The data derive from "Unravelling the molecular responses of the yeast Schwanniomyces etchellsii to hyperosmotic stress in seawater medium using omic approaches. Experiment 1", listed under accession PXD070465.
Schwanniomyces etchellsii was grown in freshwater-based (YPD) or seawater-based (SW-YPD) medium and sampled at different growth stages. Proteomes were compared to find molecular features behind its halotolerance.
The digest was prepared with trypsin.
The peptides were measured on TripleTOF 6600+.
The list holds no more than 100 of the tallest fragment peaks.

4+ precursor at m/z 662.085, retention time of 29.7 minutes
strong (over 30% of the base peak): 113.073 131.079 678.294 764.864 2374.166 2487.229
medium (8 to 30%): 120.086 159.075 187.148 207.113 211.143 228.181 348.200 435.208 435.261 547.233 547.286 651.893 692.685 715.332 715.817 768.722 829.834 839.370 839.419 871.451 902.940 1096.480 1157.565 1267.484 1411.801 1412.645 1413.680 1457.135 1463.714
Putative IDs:
* GTLANIRDYLVSRPYTFDDC[+57.0215]IR	very likely, 90%
PTMs: carbamidomethylation on C20; Elemental formula: C116H181N33O36S; Share of listed intensity explained: 46%; Backbone bonds with an ion: 6 of 21; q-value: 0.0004; Stretches of unproven order: G1-T2, A4-D8, Y9-L10, S12-F17, D18-R22
Fragment annotation:
  2487.229 y20
  2374.166 y19
  678.294 y5
  131.079 a2
  764.864 y12^2+
  159.075 b2
  715.332 y11^2+
  902.940 y14^2+
  1412.645 y11-17